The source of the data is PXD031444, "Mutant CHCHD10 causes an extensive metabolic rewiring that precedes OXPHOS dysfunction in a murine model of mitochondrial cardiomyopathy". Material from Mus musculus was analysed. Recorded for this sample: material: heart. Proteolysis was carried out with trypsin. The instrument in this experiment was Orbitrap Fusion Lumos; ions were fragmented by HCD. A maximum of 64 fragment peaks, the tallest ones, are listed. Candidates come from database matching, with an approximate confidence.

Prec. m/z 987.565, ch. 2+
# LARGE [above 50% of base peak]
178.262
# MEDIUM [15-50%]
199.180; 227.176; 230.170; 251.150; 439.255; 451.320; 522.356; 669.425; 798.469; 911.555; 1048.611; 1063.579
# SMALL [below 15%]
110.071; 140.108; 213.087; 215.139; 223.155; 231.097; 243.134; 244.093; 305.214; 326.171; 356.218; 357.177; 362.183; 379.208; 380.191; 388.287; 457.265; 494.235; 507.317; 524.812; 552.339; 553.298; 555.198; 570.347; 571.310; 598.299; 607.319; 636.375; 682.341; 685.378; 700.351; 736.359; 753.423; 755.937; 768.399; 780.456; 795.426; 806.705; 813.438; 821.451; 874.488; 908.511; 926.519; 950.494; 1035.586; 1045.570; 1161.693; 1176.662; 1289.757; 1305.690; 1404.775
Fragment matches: 110.071: imm. H; 199.180: a2+; 213.087: ET-H2O internal; 215.139: TI internal; 223.155: LH-CO internal; 227.176: b2+; 231.097: ET internal; 243.134: LE internal; 244.093: DQ internal; 251.150: LH internal; 305.214: intact tag; 356.218: b3+; 357.177: IDQ internal; 362.183: HLE-H2O internal; 379.208: QLH internal; 380.191: HLE internal; 439.255: b4-H2O+; 451.320: y1+; 457.265: b4+; 494.235: DQLH internal; 522.356: y2+; 552.339: b5-H2O+; 570.347: b5+; 636.375: y8-H2O++; 669.425: y3+; 685.378: b6+; 780.456: y4-H2O+; 795.426: b7-H2O+; 798.469: y4+; 813.438: b7+; 874.488: y12++; 908.511: b8-H2O+; 911.555: y5+; 926.519: b8+; 1035.586: a9+; 1045.570: b9-H2O+; 1048.611: y6+; 1063.579: b9+; 1161.693: y7+; 1176.662: b10+; 1289.757: y8+; 1305.690: b11+; 1404.775: y9+
Putative peptide: LLETIDQLHLEFAK(tmtpro)
Estimated confidence: 99%
Modifications: a TMTpro tag on K14; Chemical formula: C85[13C]7H149N19[15N]2O26; Calculated monoisotopic mass: 1973.1158 Da; Explained intensity: 71%; Backbone bonds with an ion: 12 of 13; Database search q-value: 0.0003; Organism: Mus musculus; Residues the ladder does not order: none